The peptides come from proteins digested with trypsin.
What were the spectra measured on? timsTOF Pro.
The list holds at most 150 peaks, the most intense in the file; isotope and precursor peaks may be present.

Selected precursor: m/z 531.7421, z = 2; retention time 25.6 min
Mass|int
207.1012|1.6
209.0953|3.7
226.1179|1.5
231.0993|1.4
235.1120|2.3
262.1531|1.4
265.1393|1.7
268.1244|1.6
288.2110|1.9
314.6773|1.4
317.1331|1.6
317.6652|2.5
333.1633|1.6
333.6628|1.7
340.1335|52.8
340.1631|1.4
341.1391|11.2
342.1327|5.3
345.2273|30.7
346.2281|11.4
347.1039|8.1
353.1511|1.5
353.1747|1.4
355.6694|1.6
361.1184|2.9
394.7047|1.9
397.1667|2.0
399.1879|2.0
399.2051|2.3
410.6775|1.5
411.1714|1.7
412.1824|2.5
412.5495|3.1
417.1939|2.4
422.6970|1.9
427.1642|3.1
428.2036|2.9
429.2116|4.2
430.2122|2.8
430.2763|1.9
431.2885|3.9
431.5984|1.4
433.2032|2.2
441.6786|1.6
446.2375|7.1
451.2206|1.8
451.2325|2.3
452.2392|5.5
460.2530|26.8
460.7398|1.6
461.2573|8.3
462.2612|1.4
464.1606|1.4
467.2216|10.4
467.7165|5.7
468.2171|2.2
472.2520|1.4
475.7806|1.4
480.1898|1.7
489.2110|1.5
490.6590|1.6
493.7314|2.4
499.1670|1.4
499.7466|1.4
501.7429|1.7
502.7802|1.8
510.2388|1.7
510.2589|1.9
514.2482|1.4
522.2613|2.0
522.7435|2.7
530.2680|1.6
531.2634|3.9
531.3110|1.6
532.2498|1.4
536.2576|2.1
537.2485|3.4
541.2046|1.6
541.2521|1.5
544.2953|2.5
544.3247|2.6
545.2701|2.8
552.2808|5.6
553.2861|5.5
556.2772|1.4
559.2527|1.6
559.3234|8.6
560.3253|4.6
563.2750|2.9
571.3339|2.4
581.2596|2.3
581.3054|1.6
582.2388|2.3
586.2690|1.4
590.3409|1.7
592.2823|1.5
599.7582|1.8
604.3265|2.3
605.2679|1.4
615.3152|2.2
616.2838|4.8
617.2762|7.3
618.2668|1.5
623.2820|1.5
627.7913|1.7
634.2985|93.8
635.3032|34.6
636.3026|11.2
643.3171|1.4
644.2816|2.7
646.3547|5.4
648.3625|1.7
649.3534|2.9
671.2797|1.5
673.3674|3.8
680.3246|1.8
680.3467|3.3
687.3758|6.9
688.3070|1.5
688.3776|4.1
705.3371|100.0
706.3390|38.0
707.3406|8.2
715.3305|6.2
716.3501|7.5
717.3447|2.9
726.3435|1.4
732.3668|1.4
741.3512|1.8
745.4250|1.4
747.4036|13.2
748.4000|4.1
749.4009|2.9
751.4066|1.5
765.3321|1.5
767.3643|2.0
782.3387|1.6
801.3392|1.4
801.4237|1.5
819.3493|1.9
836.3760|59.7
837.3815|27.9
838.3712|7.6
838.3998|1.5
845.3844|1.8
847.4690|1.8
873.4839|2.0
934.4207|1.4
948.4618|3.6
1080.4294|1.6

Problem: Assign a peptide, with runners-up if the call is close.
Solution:
  EPMAC(pam)DGLR: 99%

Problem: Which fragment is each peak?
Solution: 705.3371 is y6; 634.2985 is y5; 836.3760 is y7; 340.1335 is b3-H2O; 706.3390 is y6 isotope; 635.3032 is y5 isotope; 345.2273 is y3; 837.3815 is y7 isotope; 460.2530 is y4; 346.2281 is y3 isotope; 636.3026 is y5 2nd isotope; 341.1391 is b3-H2O isotope; 467.2216 is y8++; 461.2573 is y4 isotope; 707.3406 is y6 2nd isotope; 347.1039 is int. C(pam)DG; 617.2762 is y5-NH3; 616.2838 is y5-H2O; 209.0953 is b2-H2O; 361.1184 is int. AC(pam)D; 522.7435 is p-H2O++; 819.3493 is y7-NH3; 411.1714 is b4-H2O; 688.3070 is y6-NH3; 353.1747 is y6++; 462.2612 is y4 2nd isotope

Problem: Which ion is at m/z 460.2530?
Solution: Assignment for m/z 460.2530: y4, i.e. the last 4 residues (DGLR), charge 1+.

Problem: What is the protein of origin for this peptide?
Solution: Plasma membrane calcium-transporting ATPase 3 (ATP2B3, Q16720), residues 636 to 644 (shared; other genes: 2).